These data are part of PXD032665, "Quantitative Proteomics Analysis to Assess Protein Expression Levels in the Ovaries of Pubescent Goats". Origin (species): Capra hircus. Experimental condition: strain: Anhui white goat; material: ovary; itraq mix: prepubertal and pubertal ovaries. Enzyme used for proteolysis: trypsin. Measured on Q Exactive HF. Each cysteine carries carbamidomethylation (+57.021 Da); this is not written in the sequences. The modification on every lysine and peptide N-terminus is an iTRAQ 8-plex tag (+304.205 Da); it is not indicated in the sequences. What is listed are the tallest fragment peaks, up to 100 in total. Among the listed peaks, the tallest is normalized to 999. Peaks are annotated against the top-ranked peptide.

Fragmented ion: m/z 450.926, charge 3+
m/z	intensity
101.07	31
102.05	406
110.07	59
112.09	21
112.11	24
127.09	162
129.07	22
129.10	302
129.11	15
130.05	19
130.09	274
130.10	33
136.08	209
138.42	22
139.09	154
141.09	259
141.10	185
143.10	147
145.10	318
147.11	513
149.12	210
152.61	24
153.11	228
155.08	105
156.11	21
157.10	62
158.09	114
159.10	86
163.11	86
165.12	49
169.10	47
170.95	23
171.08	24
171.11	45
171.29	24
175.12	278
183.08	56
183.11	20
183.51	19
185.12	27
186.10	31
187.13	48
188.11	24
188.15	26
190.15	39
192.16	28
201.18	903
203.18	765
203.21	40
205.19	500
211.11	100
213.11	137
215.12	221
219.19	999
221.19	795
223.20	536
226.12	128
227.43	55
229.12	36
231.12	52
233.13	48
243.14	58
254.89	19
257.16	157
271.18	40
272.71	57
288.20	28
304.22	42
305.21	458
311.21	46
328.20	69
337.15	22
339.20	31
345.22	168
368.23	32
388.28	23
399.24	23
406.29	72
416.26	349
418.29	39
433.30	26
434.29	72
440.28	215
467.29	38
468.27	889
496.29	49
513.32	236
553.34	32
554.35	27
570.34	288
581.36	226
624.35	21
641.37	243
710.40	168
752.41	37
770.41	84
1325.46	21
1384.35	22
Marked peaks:
y1 +R	175.12
y2 +L	288.20
y3 +G	345.22
y4 +A	416.26
y5 +P	513.32
y5 2+	257.16
y6 +G	570.34
y7 +A	641.37
y8 +E	770.41
b1 +Y	468.27
b2 +L	581.36
b3 +E	710.40
y1-NH3	158.09
y2-NH3	271.18
y3-NH3	328.20
y4-NH3	399.24
y5-NH3	496.29
y7-NH3	624.35
y8-H2O	752.41
a1	440.28
internal AGP	226.12
internal PAGL	339.20
imm. E	102.05
imm. R-NH3	112.09
imm. R	129.11
imm. Y	136.08
First choice: YLEAGPAGLR (confidence 0.99)
Mods: only the fixed ones | Calculated monoisotopic mass: 1349.7610 Da | Backbone bonds with an ion: 9 of 9